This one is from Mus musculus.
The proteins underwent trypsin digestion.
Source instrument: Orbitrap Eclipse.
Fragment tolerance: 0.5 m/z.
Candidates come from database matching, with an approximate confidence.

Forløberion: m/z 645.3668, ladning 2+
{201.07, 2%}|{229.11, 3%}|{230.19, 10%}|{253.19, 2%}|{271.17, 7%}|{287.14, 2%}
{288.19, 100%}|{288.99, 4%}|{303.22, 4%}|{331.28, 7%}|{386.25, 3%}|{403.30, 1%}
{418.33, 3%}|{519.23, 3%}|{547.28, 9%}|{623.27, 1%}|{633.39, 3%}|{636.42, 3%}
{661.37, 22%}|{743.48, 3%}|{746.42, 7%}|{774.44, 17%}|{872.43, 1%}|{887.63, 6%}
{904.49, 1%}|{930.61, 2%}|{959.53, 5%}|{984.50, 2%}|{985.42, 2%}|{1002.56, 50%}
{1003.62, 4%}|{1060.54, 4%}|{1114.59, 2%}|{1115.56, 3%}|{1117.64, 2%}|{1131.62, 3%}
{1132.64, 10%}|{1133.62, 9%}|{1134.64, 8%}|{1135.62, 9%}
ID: (tmt)-TSENIIDLR
Chance of being right: 0.99
Molecular formula: C52[13C]4H97N14[15N]O19 | Monoisotopic mass: 1288.7190 Da | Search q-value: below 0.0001 | Protein: Chloride channel accessory 4B (Clca4b, Q3UW98) | Residues: 795-803 | Protein's organism: Mus musculus | Residues the ladder does not order: none
Interpreted peaks:
{201.07, 2%} (n/a)|{229.11, 3%} (n/a)|{230.19, 10%} (n/a)|{253.19, 2%} (n/a)|{271.17, 7%} (y2-NH3)|{287.14, 2%} (n/a)
{288.19, 100%} (y2)|{288.99, 4%} (n/a)|{303.22, 4%} (a1)|{331.28, 7%} (b1)|{386.25, 3%} (y3-NH3)|{403.30, 1%} (y3)
{418.33, 3%} (b2)|{519.23, 3%} (a3)|{547.28, 9%} (b3)|{623.27, 1%} (n/a)|{633.39, 3%} (a4)|{636.42, 3%} (precursor-H2O++)
{661.37, 22%} (b4)|{743.48, 3%} (y6)|{746.42, 7%} (a5)|{774.44, 17%} (b5)|{872.43, 1%} (n/a)|{887.63, 6%} (b6)
{904.49, 1%} (n/a)|{930.61, 2%} (n/a)|{959.53, 5%} (y8)|{984.50, 2%} (b7-H2O)|{985.42, 2%} (b7-NH3)|{1002.56, 50%} (b7)
{1003.62, 4%} (b7 13C)|{1060.54, 4%} (n/a)|{1114.59, 2%} (n/a)|{1115.56, 3%} (b8)|{1117.64, 2%} (n/a)|{1131.62, 3%} (n/a)
{1132.64, 10%} (n/a)|{1133.62, 9%} (n/a)|{1134.64, 8%} (n/a)|{1135.62, 9%} (n/a)